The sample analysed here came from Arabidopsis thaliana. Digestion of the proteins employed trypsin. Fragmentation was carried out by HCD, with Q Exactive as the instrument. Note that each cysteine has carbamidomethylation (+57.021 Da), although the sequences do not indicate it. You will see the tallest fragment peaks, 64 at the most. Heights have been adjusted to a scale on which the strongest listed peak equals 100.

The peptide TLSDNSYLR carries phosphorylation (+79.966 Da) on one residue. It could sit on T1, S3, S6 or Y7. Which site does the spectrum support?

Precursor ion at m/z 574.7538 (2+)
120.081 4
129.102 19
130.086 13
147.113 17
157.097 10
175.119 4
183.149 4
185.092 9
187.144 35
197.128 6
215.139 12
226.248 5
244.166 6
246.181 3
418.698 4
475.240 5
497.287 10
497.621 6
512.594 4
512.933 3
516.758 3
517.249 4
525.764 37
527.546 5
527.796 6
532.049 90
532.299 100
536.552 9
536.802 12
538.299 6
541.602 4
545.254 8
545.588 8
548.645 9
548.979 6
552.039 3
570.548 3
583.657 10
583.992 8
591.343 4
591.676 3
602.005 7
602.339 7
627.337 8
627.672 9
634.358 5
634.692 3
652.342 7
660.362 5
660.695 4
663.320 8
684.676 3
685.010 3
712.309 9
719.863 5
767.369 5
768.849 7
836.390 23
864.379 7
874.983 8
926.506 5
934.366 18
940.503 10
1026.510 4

Take b2 at 215.139 and y7 at 934.366: this evidence fits S3 and not T1. A modification at S3 accounts for y4 at 538.299, y5 at 652.342 and y6 at 767.369, whereas one at S6 does not. y4 at 538.299, y5 at 652.342 and y6 at 767.369 will fit S3 but will not fit Y7. With the modification at S3, the peptide reads TLS(ph)DNSYLR.

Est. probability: 99%
Fragment annotation:
175.119,y1
187.144,a2
197.128,b2-H2O
215.139,b2
418.698,y7-H3PO4^2
475.240,y8-H3PO4^2
525.764,p-H3PO4^2
538.299,y4
652.342,y5
767.369,y6
836.390,y7-H3PO4
934.366,y7